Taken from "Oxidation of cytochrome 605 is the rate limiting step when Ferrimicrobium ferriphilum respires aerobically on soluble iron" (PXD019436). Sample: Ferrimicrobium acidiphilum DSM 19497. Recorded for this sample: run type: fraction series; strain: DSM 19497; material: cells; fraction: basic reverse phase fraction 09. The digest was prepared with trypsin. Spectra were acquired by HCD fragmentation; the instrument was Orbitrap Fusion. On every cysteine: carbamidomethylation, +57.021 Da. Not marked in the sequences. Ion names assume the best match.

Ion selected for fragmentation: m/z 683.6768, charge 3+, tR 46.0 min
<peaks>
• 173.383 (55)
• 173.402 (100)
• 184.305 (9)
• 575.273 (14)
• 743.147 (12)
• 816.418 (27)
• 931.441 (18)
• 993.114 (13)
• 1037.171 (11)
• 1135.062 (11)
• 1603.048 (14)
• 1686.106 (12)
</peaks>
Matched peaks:
575.273,y5
816.418,y8
931.441,y9
Leading candidate: LGGSDFDLTIVDGALDAVDR [60%]